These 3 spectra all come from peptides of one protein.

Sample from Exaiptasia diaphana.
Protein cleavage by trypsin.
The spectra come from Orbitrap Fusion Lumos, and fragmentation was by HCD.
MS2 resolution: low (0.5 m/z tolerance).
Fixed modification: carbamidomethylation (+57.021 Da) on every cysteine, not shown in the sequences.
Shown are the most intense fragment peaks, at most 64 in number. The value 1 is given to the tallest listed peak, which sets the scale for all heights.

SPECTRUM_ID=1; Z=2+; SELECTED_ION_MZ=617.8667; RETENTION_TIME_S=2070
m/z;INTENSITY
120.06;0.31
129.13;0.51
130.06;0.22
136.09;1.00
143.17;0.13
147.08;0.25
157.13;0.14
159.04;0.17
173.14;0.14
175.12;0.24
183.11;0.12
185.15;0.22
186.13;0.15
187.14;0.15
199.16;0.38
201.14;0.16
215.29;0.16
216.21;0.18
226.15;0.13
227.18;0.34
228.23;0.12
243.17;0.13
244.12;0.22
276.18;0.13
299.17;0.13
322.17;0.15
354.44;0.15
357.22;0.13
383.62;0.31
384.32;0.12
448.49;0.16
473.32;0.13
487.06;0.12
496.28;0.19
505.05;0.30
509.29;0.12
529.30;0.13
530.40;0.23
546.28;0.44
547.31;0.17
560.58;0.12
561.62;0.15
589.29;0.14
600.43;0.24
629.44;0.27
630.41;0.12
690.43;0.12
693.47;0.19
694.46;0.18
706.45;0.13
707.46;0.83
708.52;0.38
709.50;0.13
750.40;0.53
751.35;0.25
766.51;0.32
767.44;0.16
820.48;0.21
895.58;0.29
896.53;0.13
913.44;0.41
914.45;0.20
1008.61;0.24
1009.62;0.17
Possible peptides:
  LLLEHVNQLR, 99%
Ion assignments: y1-H2O 157.13; y1 175.12; a2 199.16; b2 227.18; y6^2+ 383.62; y7^2+ 448.49; y8^2+ 505.05; y4 530.40; y9^2+ 561.62; y5 629.44; y5 isotope 630.41; y6 766.51; y6 isotope 767.44; y7 895.58; y7 isotope 896.53; y8 1008.61; y8 isotope 1009.62

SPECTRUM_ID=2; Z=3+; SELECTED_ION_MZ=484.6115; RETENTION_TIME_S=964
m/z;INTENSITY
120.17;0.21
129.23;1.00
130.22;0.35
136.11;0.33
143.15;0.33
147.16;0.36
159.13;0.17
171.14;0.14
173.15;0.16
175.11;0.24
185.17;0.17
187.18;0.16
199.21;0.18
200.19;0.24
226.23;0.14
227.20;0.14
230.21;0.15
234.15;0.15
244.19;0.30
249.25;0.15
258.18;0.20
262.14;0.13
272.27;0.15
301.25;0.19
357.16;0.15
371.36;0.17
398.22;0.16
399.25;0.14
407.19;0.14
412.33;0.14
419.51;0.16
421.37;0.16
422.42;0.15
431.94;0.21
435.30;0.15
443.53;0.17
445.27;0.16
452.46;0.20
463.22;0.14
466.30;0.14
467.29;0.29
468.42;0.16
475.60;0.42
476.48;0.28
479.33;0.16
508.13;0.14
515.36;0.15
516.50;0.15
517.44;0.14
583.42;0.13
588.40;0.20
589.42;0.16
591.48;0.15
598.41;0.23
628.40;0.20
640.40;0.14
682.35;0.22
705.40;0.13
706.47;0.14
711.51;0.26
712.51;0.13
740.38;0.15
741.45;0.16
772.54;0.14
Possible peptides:
  AKADEIILGEHKK, 99%
Ion assignments: y1-H2O 129.23; b3^2+ 136.11; y1 147.16; b2 200.19; b5^2+ or y2-NH3 258.18; b7^2+ 371.36; y3 412.33; b5 515.36; y10^2+ 591.48; y5 598.41; b6 628.40; y6 711.51; y6 isotope 712.51; b7 741.45

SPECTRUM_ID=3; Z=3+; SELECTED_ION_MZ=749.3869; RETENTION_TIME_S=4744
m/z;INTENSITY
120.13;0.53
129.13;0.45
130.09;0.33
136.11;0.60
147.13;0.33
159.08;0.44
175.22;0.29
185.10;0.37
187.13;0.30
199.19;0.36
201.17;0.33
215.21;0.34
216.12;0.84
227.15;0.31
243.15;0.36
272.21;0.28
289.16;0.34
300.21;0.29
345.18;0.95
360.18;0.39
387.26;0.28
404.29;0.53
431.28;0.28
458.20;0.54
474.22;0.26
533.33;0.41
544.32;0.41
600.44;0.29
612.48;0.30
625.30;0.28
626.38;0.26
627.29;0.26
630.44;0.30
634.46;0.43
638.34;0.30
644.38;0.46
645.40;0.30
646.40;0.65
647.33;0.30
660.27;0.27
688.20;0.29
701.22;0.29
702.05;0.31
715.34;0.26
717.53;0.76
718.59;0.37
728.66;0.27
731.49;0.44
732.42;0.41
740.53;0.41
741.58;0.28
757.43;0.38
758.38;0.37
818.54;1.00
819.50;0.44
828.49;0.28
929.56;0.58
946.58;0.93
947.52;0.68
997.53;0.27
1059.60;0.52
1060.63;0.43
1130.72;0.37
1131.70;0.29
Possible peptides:
  SQEIWLACQALQTAIESGIK, 99%
Ion assignments: y1-H2O 129.13; y1 147.13; imm(W) 159.08; b2 216.12; y3-NH3 300.21; b3 345.18; y4-NH3 387.26; y4 404.29; b4 458.20; y5 533.33; b5 644.38; y6 646.40; y6 isotope 647.33; b12^2+ 715.34; y7 717.53; y7 isotope 718.59; b6 757.43; y8 818.54; y8 isotope 819.50; b7 828.49; y9 946.58; y9 isotope 947.52; y10 1059.60; y10 isotope 1060.63; y11 1130.72; y11 isotope 1131.70

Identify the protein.
MICOS complex subunit MIC60 (A0A913X164).

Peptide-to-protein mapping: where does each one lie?
LLLEHVNQLR (309-318), AKADEIILGEHKK (404-416), SQEIWLACQALQTAIESGIK (608-627).

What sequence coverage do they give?
They cover 43 of 793 residues (5%).